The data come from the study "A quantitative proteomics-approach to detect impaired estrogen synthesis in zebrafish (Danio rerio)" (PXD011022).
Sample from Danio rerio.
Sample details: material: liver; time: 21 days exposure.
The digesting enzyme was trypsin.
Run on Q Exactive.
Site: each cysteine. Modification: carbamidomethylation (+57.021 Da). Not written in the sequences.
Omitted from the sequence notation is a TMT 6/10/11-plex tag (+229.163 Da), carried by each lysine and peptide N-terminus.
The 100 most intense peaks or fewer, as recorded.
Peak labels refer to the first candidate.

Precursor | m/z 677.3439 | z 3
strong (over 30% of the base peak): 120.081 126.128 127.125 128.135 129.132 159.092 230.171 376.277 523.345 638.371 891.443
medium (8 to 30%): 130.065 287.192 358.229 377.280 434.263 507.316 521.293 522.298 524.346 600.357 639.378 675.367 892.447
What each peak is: 376.28: y1 +K; 523.35: y2 +F; 638.37: y3 +D; 287.19: b1 +G; 434.26: b2 +F; 521.29: b3 +S; 675.37: b5 +PG; 891.44: b7 +TD; 120.08: Imm-F; 159.09: Imm-W; 230.17: tag ion; 126.13: reporter ion; 127.13: reporter ion; 128.14: reporter ion; 129.13: reporter ion; 377.28: y1 iso1; 522.30: b3 iso1; 524.35: y2 iso1; 639.38: y3 iso1; 892.45: b7 iso1
Leading candidate: GFSPGTDWDTVDFK
Assignment confidence: 0.99
PTMs: only the fixed ones
Mass error: -4.9 ppm
Bond coverage: 8 of 13
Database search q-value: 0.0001
Protein's organism: Danio rerio
Residues the ladder does not order: P4-G5, T6-D7, W8-V11